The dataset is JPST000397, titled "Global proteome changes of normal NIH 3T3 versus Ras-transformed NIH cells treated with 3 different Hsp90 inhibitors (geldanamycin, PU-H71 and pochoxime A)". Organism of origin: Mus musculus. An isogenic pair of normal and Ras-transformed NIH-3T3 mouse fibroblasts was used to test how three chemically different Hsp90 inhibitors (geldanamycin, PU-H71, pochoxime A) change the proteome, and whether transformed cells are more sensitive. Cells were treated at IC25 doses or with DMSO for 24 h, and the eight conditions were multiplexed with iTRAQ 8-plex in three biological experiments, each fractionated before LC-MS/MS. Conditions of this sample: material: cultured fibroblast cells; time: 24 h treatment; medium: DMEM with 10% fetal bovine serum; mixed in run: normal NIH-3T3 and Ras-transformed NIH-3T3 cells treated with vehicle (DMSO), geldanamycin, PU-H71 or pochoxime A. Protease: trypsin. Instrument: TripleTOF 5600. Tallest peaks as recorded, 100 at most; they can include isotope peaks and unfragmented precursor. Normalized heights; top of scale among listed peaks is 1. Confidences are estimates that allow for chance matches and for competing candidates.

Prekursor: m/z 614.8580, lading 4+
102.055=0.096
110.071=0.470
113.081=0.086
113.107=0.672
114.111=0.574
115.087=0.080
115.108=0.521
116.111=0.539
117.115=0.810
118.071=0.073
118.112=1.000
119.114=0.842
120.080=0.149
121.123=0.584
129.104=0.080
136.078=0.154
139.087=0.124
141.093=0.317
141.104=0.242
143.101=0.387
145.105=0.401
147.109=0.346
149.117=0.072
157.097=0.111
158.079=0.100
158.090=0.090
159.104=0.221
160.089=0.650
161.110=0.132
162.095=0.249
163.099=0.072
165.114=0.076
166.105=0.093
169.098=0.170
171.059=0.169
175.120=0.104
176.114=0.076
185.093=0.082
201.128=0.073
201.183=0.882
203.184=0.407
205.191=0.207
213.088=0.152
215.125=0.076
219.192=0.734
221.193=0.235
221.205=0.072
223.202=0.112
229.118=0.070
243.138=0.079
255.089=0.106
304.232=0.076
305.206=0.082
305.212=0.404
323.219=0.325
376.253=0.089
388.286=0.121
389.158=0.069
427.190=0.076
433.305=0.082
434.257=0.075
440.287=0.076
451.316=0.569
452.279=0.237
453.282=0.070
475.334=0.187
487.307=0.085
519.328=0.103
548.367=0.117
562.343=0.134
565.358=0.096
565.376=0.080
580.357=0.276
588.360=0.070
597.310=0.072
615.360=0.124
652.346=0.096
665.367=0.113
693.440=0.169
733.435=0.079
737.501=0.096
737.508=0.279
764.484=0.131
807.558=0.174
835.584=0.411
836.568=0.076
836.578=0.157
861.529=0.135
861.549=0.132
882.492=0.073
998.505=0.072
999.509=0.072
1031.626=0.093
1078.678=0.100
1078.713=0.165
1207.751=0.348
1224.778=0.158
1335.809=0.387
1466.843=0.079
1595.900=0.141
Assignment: [iTRAQ8plex]-K[iTRAQ8plex]VIEEQMEPALEK[iTRAQ8plex], probability 0.99
Modified residues: an iTRAQ 8-plex tag on the N-terminus, an iTRAQ 8-plex tag on K1 and an iTRAQ 8-plex tag on K13 | Calculated monoisotopic mass: 2455.4124 Da | Precursor mass error: -3.9 ppm | Explained intensity: 43% | Protein match: Leucine-rich PPR motif-containing protein, mitochondrial (Lrpprc, Q6PB66) | Residues: 1222-1234 | Organism: Mus musculus | Measured neutral mass: 2455.403 Da
Peak labels: [(102.055, "immonium E"), (113.107, "reporter ion"), (114.111, "reporter ion"), (115.108, "reporter ion"), (116.111, "reporter ion"), (117.115, "reporter ion"), (118.112, "reporter ion"), (119.114, "reporter ion"), (121.123, "reporter ion"), (305.212, "cleaved tag"), (433.305, "y1-H2O"), (451.316, "y1"), (475.334, "b3^2"), (562.343, "y2-H2O"), (580.357, "y2"), (693.440, "y3"), (737.508, "b1"), (764.484, "y4"), (836.568, "b2"), (861.529, "y5"), (882.492, "b10^2"), (1078.713, "b4"), (1207.751, "b5"), (1335.809, "b6"), (1466.843, "b7"), (1595.900, "b8")]